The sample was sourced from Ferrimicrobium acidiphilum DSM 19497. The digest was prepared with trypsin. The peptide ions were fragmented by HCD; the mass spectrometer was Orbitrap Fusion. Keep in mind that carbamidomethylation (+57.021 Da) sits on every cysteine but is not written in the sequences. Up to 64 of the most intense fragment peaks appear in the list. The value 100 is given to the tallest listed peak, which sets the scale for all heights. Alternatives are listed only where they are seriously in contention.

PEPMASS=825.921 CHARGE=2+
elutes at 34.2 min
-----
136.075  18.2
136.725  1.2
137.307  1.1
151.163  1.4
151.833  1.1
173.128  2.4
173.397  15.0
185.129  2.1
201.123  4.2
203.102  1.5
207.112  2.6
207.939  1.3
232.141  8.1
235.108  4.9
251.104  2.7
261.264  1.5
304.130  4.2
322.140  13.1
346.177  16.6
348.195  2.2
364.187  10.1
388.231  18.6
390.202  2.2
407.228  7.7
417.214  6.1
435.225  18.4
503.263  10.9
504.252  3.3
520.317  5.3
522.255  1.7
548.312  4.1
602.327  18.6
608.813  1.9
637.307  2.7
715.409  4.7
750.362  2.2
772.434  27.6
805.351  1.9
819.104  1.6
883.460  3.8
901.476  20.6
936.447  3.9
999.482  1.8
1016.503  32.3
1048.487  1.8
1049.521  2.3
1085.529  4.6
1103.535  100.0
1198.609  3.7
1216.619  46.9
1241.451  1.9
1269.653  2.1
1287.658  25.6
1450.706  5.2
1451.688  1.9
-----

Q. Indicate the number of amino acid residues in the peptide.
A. It contains 16 residues.

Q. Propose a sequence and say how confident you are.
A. LSYALSDEGIVDGVGR, probability 99%

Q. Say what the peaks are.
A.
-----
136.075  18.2 Imm-Y
136.725  1.2 ?
137.307  1.1 ?
151.163  1.4 ?
151.833  1.1 ?
173.128  2.4 a2
173.397  15.0 ?
185.129  2.1 internal AL
201.123  4.2 b2
203.102  1.5 ?
207.112  2.6 internal YA-CO
207.939  1.3 ?
232.141  8.1 y2
235.108  4.9 internal YA
251.104  2.7 internal SY
261.264  1.5 ?
304.130  4.2 internal SYA-H2O
322.140  13.1 internal SYA
346.177  16.6 b3-H2O
348.195  2.2 internal YAL
364.187  10.1 b3
388.231  18.6 y4
390.202  2.2 ?
407.228  7.7 a4
417.214  6.1 b4-H2O
435.225  18.4 b4
503.263  10.9 y5
504.252  3.3 ?
520.317  5.3 a5
522.255  1.7 ?
548.312  4.1 b5
602.327  18.6 y6
608.813  1.9 y12(2+)
637.307  2.7 ?
715.409  4.7 y7
750.362  2.2 b7
772.434  27.6 y8
805.351  1.9 ?
819.104  1.6 ?
883.460  3.8 y9-H2O
901.476  20.6 y9
936.447  3.9 ?
999.482  1.8 y10-NH3
1016.503  32.3 y10
1048.487  1.8 ?
1049.521  2.3 b10
1085.529  4.6 y11-H2O
1103.535  100.0 y11
1198.609  3.7 y12-H2O
1216.619  46.9 y12
1241.451  1.9 ?
1269.653  2.1 y13-H2O
1287.658  25.6 y13
1450.706  5.2 ?
1451.688  1.9 ?
-----

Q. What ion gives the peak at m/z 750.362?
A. The ion at m/z 750.362 is b7, corresponding to the first 7 residues (LSYALSD), charge 1+.

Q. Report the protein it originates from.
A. Aminotransferase (FEAC_05990, A0A0D8FWK7), residues 378 to 393.

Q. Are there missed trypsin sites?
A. Zero missed sites.